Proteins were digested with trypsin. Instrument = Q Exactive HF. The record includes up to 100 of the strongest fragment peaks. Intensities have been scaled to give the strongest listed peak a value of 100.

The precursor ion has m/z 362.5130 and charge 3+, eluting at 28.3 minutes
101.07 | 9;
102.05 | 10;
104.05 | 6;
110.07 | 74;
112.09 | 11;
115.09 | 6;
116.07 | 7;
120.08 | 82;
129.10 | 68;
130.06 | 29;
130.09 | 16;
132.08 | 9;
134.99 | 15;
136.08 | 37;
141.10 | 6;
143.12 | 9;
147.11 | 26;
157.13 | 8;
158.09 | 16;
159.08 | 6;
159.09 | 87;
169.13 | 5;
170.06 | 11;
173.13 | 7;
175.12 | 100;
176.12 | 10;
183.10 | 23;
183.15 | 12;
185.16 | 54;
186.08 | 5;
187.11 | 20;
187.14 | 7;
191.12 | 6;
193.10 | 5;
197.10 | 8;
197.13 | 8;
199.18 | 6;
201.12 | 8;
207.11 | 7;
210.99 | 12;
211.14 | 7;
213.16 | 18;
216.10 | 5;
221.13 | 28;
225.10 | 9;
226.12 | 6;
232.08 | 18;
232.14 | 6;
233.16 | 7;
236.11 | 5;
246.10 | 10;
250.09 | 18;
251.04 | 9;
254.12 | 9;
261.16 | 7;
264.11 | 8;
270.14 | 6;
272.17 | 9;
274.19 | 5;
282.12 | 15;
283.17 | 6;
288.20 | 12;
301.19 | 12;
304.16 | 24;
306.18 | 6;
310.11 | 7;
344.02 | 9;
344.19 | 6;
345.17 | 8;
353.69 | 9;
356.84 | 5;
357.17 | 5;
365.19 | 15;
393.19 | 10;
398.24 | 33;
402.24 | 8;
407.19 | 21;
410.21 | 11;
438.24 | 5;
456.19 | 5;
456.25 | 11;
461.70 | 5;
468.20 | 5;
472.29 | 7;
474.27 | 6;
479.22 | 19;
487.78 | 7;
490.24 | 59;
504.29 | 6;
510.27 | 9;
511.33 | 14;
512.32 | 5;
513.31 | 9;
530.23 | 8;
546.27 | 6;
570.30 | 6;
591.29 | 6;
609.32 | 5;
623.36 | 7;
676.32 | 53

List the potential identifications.
KGSHWWER
Certainty: secure, 99%

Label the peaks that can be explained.
102.05 imm. E; 110.07 imm. H; 112.09 imm. R-NH3; 158.09 y1-NH3; 159.09 imm. W; 175.12 y1; 176.12 y1 isotope; 264.11 internal GSH-H2O; 282.12 internal GSH; 304.16 y2; 356.84 p-NH3³⁺; 357.17 p-NH3³⁺ isotope; 393.19 b4-NH3; 407.19 y5²⁺; 410.21 b4; 479.22 y7²⁺; 490.24 y3; 676.32 y4